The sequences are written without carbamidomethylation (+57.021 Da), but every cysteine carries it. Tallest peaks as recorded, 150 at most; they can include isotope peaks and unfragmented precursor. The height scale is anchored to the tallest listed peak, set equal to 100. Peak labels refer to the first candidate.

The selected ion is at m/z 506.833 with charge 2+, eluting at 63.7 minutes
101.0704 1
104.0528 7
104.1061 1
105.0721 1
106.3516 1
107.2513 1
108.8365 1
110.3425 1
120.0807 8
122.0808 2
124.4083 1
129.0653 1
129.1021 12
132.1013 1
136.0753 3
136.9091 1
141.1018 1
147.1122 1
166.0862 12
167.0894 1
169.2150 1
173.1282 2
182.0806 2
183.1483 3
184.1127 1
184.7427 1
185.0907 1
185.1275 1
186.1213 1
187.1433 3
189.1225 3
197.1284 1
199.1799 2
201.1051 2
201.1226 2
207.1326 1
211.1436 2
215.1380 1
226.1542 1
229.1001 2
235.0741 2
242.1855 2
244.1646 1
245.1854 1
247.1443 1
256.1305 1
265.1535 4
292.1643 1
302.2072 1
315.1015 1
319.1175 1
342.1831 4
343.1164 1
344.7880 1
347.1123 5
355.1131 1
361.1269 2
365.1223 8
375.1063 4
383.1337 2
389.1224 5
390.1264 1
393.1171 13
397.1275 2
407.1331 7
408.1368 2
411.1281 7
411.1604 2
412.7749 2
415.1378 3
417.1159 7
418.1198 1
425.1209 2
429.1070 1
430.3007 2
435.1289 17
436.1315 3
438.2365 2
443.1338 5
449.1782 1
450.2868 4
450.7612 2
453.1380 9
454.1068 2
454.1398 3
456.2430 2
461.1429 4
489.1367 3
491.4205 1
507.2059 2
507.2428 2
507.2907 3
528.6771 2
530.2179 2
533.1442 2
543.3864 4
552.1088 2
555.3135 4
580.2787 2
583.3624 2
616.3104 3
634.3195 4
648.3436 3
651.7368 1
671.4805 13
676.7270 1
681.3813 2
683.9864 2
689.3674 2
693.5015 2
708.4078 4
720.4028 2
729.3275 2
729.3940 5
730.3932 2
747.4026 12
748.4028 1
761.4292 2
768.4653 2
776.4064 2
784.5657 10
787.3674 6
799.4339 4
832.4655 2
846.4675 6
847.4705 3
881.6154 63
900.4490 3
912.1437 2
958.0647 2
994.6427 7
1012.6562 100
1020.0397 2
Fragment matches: 132.1013 y1 +L, 189.1225 y2 +G, 302.2072 y3 +I, 430.3007 y4 +K, 543.3864 y5 +L, 671.4805 y6 +K, 784.5657 y7 +I, 881.6154 y8 +P, 229.1001 b2 +MP, 342.1831 b3 +I, 583.3624 b5 +KL, 412.7749 b7++ +KI, 201.1051 a2, 1012.6562 precursor, 693.5015 int. PIKLKI, 104.0528 immonium M
Best hit: MPIKLKIGL, almost certain, 99%
Modified residues: none
Formula: C48H89N11O10S
Calculated monoisotopic mass: 1011.6515 Da
Matched intensity: 40%
Backbone bonds with an ion: 8 of 8
From protein: Protein strawberry notch homolog 1 (SBNO1, A3KN83)
Position in protein: 246-254
Organism: Homo sapiens
Precursor neutral mass: 1011.651 Da
Residues whose order the peaks leave open: none

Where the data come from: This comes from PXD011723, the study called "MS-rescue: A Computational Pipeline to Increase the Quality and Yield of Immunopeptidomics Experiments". Organism of origin: Homo sapiens. Prep note: protease digestion skipped. Measurements were performed with Orbitrap Fusion Lumos as the instrument.